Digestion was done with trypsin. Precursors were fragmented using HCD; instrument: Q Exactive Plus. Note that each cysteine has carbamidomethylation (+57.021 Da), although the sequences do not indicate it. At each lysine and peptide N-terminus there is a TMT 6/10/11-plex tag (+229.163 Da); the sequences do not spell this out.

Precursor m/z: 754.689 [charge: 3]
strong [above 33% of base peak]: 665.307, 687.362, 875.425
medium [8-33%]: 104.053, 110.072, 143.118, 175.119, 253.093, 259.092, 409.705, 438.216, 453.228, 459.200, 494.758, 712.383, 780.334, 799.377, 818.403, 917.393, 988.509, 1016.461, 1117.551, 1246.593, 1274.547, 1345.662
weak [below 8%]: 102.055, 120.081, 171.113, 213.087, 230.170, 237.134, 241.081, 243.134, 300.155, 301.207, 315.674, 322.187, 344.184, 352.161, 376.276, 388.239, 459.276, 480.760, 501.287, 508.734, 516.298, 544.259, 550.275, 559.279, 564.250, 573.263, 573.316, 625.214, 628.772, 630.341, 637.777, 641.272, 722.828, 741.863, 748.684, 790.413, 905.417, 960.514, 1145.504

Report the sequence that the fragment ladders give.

For the precursor at m/z 754.689 in charge state 3+, the neutral mass is 2261.045 Da.

y ions, from the C-terminus, starting at water plus a proton (19.018):
y1 175.119: +156.101 = R
y2 322.187: +147.068 = F
y3 453.228: +131.041 = M
y5 665.307: +212.079 = perhaps D + P (order unknown)
y6 780.334: +115.027 = D
y7 917.393: +137.059 = H
y8 1016.461: +99.068 = V
y9 1145.504: +129.043 = E
y10 1274.547: +129.043 = E
Beyond the last y ion, up to the whole peptide (MH+): 987.51 = an unread stretch

Reading the b ions from the N-terminus, with a proton (1.007) as the start:
b1 301.207: +300.200 = A with the terminal +229.16
b2 388.239: +87.032 = S
b3 459.276: +71.037 = A
b4 516.298: +57.022 = G
b5 573.316: +57.018 = G
b6 630.341: +57.025 = G
b7 687.362: +57.021 = G
b8 818.403: +131.041 = M
b9 875.425: +57.022 = G
b10 988.509: +113.084 = L/I
b11 1117.551: +129.042 = E
b12 1246.593: +129.042 = E
b13 1345.662: +99.069 = V

From these steps alone: ASAGGGGMGLEEVHD[gap 212.079]MFR. Read L as L or I.

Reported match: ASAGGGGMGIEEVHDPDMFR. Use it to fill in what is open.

- PD: calculated 212.080, observed 212.079
Total: 2261.041 Da calculated, 2261.045 Da from the precursor.

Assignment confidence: confident
Identified fragments:
665.307: y5
875.425: b9
687.362: b7
453.228: y3
110.072: Imm-H
917.393: y7
459.200: y7++
780.334: y6
253.093: internal HD
818.403: b8
799.377: b15++
104.053: Imm-M
175.119: y1
1246.593: b12
988.509: b10
259.092: internal EE
1016.461: y8
143.118: internal GI-CO
1274.547: y10
1345.662: b13
1117.551: b11
230.170: intact tag
508.734: y8++
1145.504: y9
102.055: Imm-E
301.207: b1
630.341: b6
171.113: internal GI
237.134: internal VH
459.276: b3
637.777: y10++
741.863: b14++
352.161: internal VHD
300.155: internal GIE
905.417: b17++
243.134: internal IE
573.316: b5
960.514: a10
322.187: y2
388.239: b2
722.828: y12++
628.772: y10-H2O++
564.250: y9-H2O++
748.684: parent-H2O+++
516.298: b4
213.087: internal DP
120.081: Imm-F
241.081: internal EE-H2O
790.413: a8